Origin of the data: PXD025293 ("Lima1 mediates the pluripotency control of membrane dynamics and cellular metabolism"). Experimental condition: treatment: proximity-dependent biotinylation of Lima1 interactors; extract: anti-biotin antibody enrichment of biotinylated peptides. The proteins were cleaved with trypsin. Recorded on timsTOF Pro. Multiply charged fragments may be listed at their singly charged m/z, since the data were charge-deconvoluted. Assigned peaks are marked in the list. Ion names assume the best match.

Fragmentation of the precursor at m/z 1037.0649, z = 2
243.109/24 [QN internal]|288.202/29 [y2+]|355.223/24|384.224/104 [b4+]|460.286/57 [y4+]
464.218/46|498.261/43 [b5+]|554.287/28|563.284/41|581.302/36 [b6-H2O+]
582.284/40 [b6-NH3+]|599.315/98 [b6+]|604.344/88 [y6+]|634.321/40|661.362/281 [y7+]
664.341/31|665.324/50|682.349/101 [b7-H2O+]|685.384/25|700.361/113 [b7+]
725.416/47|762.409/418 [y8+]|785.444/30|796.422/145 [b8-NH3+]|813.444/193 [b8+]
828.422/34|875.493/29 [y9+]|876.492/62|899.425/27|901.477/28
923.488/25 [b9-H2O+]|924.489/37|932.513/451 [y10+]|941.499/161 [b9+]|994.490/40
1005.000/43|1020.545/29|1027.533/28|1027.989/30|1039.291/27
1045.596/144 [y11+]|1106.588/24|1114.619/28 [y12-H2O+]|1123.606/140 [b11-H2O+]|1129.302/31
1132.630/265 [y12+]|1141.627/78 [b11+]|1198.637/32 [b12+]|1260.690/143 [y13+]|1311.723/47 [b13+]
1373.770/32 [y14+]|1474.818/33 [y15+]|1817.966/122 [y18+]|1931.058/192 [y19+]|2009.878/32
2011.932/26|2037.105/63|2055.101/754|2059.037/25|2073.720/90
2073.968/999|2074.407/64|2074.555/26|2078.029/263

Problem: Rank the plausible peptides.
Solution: AALQNTTLQSLGLTGGSATIR (almost certain, 99%)